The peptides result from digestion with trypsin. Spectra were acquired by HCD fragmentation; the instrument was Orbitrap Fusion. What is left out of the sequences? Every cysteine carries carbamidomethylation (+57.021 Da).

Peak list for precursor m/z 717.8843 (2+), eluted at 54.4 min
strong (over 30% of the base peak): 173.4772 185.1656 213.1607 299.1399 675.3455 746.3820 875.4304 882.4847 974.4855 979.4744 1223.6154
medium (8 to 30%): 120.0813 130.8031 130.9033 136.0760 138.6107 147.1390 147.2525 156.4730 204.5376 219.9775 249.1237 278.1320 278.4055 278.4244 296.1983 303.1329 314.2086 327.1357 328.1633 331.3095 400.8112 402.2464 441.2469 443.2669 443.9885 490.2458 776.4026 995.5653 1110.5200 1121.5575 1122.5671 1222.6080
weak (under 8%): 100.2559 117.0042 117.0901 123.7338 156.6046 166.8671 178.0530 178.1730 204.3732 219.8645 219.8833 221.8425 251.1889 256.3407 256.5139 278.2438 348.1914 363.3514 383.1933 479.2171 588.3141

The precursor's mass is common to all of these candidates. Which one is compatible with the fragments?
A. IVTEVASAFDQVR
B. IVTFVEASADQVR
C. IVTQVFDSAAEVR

The peptide is IVTFVEASADQVR (B). b and y ions matched to peaks: 5 for A, 10 for B and 4 for C.

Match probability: 99%
Fragment annotation: y3 at 402.2464, y5 at 588.3141, y6 at 675.3455, y7 at 746.3820, y8 at 875.4304, y9 at 974.4855, y10 at 1121.5575, y11 at 1222.6080, b2 at 213.1607, b3 at 314.2086, b3-H2O at 296.1983, b4-H2O at 443.2669, a2 at 185.1656, int(VTF) at 348.1914, immonium F at 120.0813, y11 isotope at 1223.6154
Apparently also in the isolation window: AQQLIPGGVNSPVR/2 at m/z 718.40, with b3 at 328.1633, b4 at 441.2469, y9 at 882.4847, y10 at 995.5653